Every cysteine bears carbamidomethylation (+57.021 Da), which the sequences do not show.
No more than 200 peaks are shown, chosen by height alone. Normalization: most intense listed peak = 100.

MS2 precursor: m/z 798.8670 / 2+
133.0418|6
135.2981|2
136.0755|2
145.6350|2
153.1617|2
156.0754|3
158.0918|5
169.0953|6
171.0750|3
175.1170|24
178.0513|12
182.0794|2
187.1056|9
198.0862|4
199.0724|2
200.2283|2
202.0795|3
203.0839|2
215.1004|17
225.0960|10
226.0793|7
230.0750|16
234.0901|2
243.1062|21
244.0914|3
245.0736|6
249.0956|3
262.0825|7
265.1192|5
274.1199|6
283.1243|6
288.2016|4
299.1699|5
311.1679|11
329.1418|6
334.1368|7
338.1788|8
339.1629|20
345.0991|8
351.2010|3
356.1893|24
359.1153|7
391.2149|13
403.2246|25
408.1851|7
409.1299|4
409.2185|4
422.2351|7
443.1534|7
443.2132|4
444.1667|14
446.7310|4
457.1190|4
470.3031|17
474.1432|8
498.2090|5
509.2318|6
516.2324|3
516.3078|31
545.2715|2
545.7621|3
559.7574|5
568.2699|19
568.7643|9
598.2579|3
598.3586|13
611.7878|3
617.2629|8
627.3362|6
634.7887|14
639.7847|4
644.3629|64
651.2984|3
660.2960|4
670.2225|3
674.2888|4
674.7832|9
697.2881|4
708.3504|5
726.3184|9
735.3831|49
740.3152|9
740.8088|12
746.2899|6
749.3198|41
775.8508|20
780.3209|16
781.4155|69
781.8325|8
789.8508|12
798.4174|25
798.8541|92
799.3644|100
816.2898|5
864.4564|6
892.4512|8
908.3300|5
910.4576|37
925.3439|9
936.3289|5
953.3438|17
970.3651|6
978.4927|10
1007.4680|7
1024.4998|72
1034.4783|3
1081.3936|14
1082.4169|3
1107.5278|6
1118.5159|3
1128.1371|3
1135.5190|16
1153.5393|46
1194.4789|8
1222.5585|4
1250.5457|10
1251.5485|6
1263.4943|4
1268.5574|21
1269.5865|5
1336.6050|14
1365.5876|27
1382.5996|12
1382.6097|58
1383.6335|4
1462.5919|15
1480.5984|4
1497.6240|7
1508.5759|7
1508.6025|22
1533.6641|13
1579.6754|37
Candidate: VDNDENEHQLS[Formyl]LR
Est. probability: 0.90
Modifications: formylation on S11
Formula: C64H101N21O27
Calculated monoisotopic mass: 1595.7176 Da
Precursor mass error: +1.2 ppm
Bonds covered: 12 of 12
Source protein: Nucleophosmin (Npm1, Q61937)
Protein positions: 33-45
Stretches of unproven order: none
Assigned peaks: 158.0918 -> y1-NH3; 175.1170 -> y1; 187.1056 -> a2; 202.0795 -> internal-DN-CO; 215.1004 -> b2; 226.0793 -> internal-EN-H2O; 230.0750 -> internal-DN; 244.0914 -> internal-EN; 245.0736 -> internal-DE; 288.2016 -> y2; 329.1418 -> b3; 345.0991 -> internal-DND; 359.1153 -> internal-NDE; 391.2149 -> y6^2; 403.2246 -> y3; 444.1667 -> b4; 446.7310 -> y7-H2O^2; 474.1432 -> internal-DNDE; 516.3078 -> y4; 568.2699 -> y9-H2O^2; 568.7643 -> y9-NH3^2; 627.3362 -> y5-NH3; 634.7887 -> y10^2; 644.3629 -> y5; 670.2225 -> b6-NH3; 740.3152 -> y12-H2O^2; 740.8088 -> y12-NH3^2; 749.3198 -> y12^2; 781.4155 -> y6; 789.8508 -> precursor-H2O^2; 798.8541 -> precursor^2; 816.2898 -> b7; 892.4512 -> y7-H2O; 910.4576 -> y7; 936.3289 -> b8-NH3; 953.3438 -> b8; 1007.4680 -> y8-NH3; 1024.4998 -> y8; 1081.3936 -> b9; 1135.5190 -> y9-H2O; 1153.5393 -> y9; 1194.4789 -> b10; 1250.5457 -> y10-H2O; 1251.5485 -> y10-H2O 13C; 1268.5574 -> y10; 1365.5876 -> y11-NH3; 1382.6097 -> y11; 1480.5984 -> y12-NH3; 1497.6240 -> y12

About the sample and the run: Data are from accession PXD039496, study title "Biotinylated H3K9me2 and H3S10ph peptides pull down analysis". This sample is of Mus musculus origin. The sample: strain: EGFP-SSC cell line; material: spermatogonial stem cell lysate; treatment: H3K9me2 peptide bait; time: 48 h differentiation co-culture; extract: biotin-streptavidin peptide pull-down, on-bead digest. The proteins had been digested by trypsin. For these measurements the instrument was Orbitrap Fusion Lumos. Charge deconvolution was applied to those fragments whose charge was readable.